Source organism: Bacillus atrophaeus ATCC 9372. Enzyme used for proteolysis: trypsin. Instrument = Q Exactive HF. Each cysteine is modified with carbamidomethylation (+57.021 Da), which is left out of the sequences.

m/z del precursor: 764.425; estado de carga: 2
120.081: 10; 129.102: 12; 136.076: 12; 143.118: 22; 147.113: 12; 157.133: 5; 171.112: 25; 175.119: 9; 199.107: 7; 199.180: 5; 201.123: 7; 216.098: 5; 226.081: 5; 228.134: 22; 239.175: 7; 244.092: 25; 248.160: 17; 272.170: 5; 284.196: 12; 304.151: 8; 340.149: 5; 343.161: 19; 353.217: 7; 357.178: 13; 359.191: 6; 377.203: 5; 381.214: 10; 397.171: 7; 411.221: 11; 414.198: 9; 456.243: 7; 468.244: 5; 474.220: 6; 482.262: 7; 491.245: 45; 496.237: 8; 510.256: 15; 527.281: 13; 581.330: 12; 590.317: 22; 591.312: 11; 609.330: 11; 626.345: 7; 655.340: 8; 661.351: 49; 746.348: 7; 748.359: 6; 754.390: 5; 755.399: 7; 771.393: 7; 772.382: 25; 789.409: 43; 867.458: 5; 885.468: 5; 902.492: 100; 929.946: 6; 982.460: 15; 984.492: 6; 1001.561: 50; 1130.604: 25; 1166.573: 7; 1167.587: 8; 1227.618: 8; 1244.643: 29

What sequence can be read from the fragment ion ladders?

The 2+ precursor at m/z 764.425 corresponds to a neutral mass of 1526.835 Da.

y ions in order from the C-terminus, measured from water plus a proton (19.018):
y1 147.113: +128.095 = K
y2 248.160: +101.047 = T
y3 377.203: +129.043 = E
y4 491.245: +114.042 = N
y5 590.317: +99.072 = V
y6 661.351: +71.034 = A
y7 789.409: +128.058 = Q
y8 902.492: +113.083 = L/I
y9 1001.561: +99.069 = V
y10 1130.604: +129.043 = E
y11 1244.643: +114.039 = N
Interval from the last y ion to the full peptide (MH+): 283.20 = an unresolved gap

b series, read from the N-terminus, starting from a proton (1.007):
b2 171.112: +170.105 = a gap consistent with A + V, or G + L/I
b3 284.196: +113.084 = L/I
b5 527.281: +243.085 = a gap consistent with D + Q, or E + N, or G + W
b6 626.345: +99.064 = V

Together the steps give [gap 170.105]LNEVLQAVNETK, with each open stretch written as its mass. Leu and Ile weigh the same, so both are written L.

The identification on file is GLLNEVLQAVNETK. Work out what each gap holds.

The gap of 170.105 is GL, calculated 170.106.
Whole peptide: calculated 1526.830 Da, measured 1526.835.

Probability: 99%
Marked peaks: 147.113: y1; 248.160: y2; 377.203: y3; 491.245: y4; 590.317: y5; 661.351: y6; 789.409: y7; 902.492: y8; 1001.561: y9; 1130.604: y10; 1244.643: y11; 171.112: b2; 284.196: b3; 527.281: b5; 626.345: b6; 129.102: y1-H2O; 359.191: y3-H2O; 474.220: y4-NH3; 771.393: y7-H2O; 772.382: y7-NH3; 885.468: y8-NH3; 1227.618: y11-NH3; 381.214: b4-NH3; 510.256: b5-NH3; 143.118: a2; 216.098: int NE-CO; 226.081: int NE-H2O; 228.134: int LN; 244.092: int NE; 343.161: int NEV; 357.178: int LNE; 414.198: int AVNE; 456.243: int LNEV